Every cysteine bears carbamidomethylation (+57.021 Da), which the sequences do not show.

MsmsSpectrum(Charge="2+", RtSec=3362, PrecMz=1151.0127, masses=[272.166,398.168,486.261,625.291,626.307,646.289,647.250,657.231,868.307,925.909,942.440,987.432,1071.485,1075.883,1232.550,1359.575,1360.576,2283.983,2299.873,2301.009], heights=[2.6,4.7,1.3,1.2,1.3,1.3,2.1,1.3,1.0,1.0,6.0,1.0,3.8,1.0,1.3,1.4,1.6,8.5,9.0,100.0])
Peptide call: AYYVQSQDFQEPQACDVPR, probability 90%
Modified residues: only the fixed ones
Molecular formula: C100H145N27O34S
Precursor error: -2.6 ppm
Intensity explained: 82%
Backbone bonds with an ion: 7 of 18
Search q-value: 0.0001
Assignments:
272.166: y2
486.261: y4
646.289: y5
942.440: y8
1071.485: y9
398.168: b3
625.291: b5
1359.575: b11
2301.009: precursor
1360.576: b11+i

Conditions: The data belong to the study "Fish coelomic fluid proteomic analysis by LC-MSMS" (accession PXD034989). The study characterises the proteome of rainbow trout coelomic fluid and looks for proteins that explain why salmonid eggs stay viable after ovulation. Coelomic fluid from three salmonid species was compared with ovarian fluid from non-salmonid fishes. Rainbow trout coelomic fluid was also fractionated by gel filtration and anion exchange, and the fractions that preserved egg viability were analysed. enzyme=trypsin. The instrument in this experiment was timsTOF Pro.